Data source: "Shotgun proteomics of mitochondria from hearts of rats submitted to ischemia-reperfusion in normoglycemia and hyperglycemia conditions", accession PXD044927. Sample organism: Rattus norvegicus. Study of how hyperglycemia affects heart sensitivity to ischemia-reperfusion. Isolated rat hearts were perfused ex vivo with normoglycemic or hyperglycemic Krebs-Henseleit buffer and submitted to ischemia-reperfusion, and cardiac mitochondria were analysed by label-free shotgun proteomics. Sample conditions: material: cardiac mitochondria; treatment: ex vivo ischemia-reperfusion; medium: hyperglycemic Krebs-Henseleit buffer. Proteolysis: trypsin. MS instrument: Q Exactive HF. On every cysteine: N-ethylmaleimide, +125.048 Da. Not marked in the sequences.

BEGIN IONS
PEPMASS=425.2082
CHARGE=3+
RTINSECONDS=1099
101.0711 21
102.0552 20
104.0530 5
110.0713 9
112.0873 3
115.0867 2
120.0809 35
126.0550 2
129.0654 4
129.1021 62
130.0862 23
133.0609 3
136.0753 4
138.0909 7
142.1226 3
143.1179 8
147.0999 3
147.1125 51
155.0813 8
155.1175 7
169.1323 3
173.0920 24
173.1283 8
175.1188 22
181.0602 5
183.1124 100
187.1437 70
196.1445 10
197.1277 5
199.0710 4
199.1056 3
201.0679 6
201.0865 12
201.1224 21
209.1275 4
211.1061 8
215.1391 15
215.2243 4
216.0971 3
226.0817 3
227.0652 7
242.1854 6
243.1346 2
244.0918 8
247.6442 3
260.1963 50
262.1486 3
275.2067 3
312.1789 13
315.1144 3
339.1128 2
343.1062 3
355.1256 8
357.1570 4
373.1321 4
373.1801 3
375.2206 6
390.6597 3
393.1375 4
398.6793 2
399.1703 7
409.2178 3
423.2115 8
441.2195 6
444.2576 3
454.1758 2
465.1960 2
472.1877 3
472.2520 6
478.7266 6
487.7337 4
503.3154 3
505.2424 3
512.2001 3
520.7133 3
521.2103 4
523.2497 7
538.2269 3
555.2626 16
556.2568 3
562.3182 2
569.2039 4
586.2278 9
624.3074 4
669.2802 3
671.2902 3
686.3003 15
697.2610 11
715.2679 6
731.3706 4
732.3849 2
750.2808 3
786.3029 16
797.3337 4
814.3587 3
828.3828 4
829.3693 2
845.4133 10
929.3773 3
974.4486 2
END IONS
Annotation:
147.1125  y1
260.1963  y2
375.2206  y3
503.3154  y4
731.3706  y5
845.4133  y6
423.2115  y6++
974.4486  y7
487.7337  y7++
523.2497  y8++
129.1021  y1-H2O
130.0862  y1-NH3
242.1854  y2-H2O
828.3828  y6-NH3
478.7266  y7-H2O++
211.1061  b2-H2O
102.0552  a1
201.1224  a2
586.2278  internal NCKD
What it could be:
  EVAENCKDIK | 99%
Elemental formula: C53H88N14O20S
Theoretical neutral mass: 1272.6020 Da
Precursor error: +0.6 ppm
Explained intensity: 32%
Backbone bonds with an ion: 8 of 9
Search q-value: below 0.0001
Protein match: Isocitrate dehydrogenase [NAD] subunit alpha, mitochondrial (Idh3a, Q99NA5)
Location: 217-226
Protein's organism: Rattus norvegicus
Precursor neutral mass: 1272.603 Da
Probable second peptide in the scan: TLEDQMNEHR (3+), giving y1 175.1188, b2 215.1391, y3 441.2195, y4 555.2626, y5 686.3003, y6 814.3587, y7 929.3773